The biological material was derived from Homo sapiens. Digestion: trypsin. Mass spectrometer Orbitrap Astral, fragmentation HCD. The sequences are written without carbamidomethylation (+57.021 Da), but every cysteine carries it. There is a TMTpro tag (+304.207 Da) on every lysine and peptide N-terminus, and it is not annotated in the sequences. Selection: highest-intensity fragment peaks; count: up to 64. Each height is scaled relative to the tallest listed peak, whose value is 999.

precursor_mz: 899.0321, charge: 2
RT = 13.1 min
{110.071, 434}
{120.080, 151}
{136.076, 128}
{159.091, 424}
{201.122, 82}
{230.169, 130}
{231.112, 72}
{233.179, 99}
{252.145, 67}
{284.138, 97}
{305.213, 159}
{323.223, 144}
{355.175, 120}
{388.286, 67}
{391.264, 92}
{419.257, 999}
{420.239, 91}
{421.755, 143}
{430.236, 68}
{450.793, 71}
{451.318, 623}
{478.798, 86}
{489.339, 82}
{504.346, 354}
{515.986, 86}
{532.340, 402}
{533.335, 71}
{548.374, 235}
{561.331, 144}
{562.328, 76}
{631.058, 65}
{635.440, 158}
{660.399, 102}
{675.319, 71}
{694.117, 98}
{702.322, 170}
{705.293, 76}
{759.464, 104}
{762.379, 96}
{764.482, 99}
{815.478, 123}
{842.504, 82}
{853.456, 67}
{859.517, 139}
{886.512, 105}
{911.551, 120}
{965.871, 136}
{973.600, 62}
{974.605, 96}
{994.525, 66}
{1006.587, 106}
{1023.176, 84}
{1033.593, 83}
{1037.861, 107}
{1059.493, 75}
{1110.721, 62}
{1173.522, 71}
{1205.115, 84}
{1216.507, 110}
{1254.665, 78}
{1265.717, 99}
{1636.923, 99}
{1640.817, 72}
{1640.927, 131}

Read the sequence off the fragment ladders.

Precursor: m/z 899.0321; charge: 2+; neutral mass: 1796.050 Da.

In the y series, reading runs from the C-terminus and begins at water plus a proton (19.018):
y1 451.318: +432.300 = K(+304.21)
y3 635.440: +184.122 = possibly A + L/I (order not shown)
y4 764.482: +129.042 = E
y5 911.551: +147.069 = F
y? 1265.717: +354.166 = a stretch that the mass alone does not identify
Delta (MH+ - last y): 531.34 = possibly A + R, or L/I + N, or Q + V, after taking off the terminal +304.21 (order not shown)

The b series is read from the N-terminus and starts from a proton (1.007):
b1 419.257: +418.250 = N with the terminal +304.21
b2 532.340: +113.083 = L/I
b4 815.478: +283.138 = possibly P + W (order not shown)
b5 886.512: +71.034 = A

These singly charged ions give only part of the sequence: NL[283.138]AFE[184.122]K. Read L as L or I.

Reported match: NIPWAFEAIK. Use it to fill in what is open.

283.138: PW, 283.132 by calculation
184.122: AI, 184.121 by calculation
Total: 1796.048 Da calculated, 1796.050 Da from the precursor.

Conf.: 0.99
Fragment annotation:
| m/z | ion |
|---|---|
| 120.080 | imm(F) |
| 159.091 | imm(W) |
| 284.138 | int PW |
| 305.213 | whole tag |
| 355.175 | int PWA |
| 391.264 | a(1)+ |
| 419.257 | b(1)+ |
| 451.318 | y(1)+ |
| 504.346 | a(2)+ |
| 532.340 | b(2)+ |
| 635.440 | y(3)+ |
| 702.322 | int PWAFEA |
| 764.482 | y(4)+ |
| 815.478 | b(4)+ |
| 886.512 | b(5)+ |
| 911.551 | y(5)+ |
| 1265.717 | y(8)+ |